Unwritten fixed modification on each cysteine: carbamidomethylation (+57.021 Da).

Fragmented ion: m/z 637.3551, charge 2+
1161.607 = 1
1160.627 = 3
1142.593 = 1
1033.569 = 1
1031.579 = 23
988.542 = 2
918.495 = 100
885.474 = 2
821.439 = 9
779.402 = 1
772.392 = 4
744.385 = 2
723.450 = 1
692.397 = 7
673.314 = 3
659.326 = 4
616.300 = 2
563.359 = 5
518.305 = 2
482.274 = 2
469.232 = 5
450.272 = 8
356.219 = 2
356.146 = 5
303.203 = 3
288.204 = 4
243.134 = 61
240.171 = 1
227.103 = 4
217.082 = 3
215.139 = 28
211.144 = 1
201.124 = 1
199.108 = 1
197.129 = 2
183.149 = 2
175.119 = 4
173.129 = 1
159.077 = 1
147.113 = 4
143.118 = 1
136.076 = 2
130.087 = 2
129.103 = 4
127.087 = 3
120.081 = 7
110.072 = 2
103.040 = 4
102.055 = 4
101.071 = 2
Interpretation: IELPEEIFGVK (very strong)
Mods: none
Molecular formula: C60H96N12O18
Calculated monoisotopic mass: 1272.6966 Da
Bonds covered: 9 of 10
Taxon: Enterobacter cloacae
Neutral mass: 1272.696 Da
Order not fixed by the main ion series: G9-V10
What each peak is:
1161.607 = 1 = ?
1160.627 = 3 = y10
1142.593 = 1 = ?
1033.569 = 1 = ?
1031.579 = 23 = y9
988.542 = 2 = ?
918.495 = 100 = y8
885.474 = 2 = ?
821.439 = 9 = y7
779.402 = 1 = ?
772.392 = 4 = ?
744.385 = 2 = ?
723.450 = 1 = ?
692.397 = 7 = y6
673.314 = 3 = ?
659.326 = 4 = ?
616.300 = 2 = int. PEEIF
563.359 = 5 = y5
518.305 = 2 = ?
482.274 = 2 = ?
469.232 = 5 = int. ELPE
450.272 = 8 = y4
356.219 = 2 = b3
356.146 = 5 = int. PEE
303.203 = 3 = y3
288.204 = 4 = ?
243.134 = 61 = b2
240.171 = 1 = ?
227.103 = 4 = int. PE
217.082 = 3 = ?
215.139 = 28 = a2
211.144 = 1 = int. LP
201.124 = 1 = ?
199.108 = 1 = int. PE-CO
197.129 = 2 = ?
183.149 = 2 = int. LP-CO
175.119 = 4 = ?
173.129 = 1 = ?
159.077 = 1 = ?
147.113 = 4 = y1
143.118 = 1 = ?
136.076 = 2 = ?
130.087 = 2 = y1-NH3
129.103 = 4 = y1-H2O
127.087 = 3 = ?
120.081 = 7 = imm(F)
110.072 = 2 = ?
103.040 = 4 = ?
102.055 = 4 = imm(E)
101.071 = 2 = ?

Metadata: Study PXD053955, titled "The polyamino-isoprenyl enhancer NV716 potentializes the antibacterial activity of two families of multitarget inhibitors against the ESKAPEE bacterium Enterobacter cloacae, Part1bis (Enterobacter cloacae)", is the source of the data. Organism: Enterobacter cloacae. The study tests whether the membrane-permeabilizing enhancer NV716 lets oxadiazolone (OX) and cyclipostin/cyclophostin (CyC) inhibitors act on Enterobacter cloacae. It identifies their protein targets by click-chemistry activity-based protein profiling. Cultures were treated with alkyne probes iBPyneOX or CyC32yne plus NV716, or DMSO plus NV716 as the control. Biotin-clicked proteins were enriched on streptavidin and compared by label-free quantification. The protein sample was treated with trypsin for digestion. Instrument | Q Exactive Plus. The peak lists were processed by MaxQuant, which moves fragments of known charge to their 1+ m/z.